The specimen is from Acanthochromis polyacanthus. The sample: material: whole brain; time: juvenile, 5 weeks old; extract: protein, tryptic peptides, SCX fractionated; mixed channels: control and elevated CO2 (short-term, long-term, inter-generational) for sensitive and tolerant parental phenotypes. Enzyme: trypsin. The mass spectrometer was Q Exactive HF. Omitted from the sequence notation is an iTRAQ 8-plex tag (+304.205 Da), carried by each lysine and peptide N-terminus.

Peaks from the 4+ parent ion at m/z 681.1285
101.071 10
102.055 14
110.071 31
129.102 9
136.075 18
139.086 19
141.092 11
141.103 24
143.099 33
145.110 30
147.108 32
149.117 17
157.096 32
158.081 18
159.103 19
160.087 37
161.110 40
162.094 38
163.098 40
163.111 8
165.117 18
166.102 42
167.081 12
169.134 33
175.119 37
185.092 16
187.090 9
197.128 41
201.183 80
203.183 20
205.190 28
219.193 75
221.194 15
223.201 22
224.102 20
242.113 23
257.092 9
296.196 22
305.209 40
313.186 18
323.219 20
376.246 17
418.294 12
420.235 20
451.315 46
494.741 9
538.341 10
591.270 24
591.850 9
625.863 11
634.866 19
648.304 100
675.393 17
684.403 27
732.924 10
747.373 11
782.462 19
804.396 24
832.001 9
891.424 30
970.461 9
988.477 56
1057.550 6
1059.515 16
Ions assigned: y1 +R = 175.119; y8 = 648.304; y9 +V = 747.373; y10 +G = 804.396; y11 +S = 891.424; y12 +P = 988.477; y12 2+ = 494.741; y13 +A = 1059.515; b1 +D = 420.235; b6 2+ = 634.866; b7 2+ +V = 684.403; b8 2+ +P = 732.924; b9 2+ +V = 782.462; b10 2+ +V = 832.001; y12-H2O = 970.461; b6-H2O 2+ = 625.863; b7-H2O 2+ = 675.393; internal-PSG-H2O = 224.102; internal-PSG = 242.113; internal-VPV = 296.196; whole tag = 305.209
What it could be:
- DKTLDSVPVVAPSGVGGGGGTSR | 99%
PTMs: only the fixed ones
Cleavages seen: 12 of 22
Neutral mass: 2720.485 Da
Order taken from the database: K2-S6, G16-S22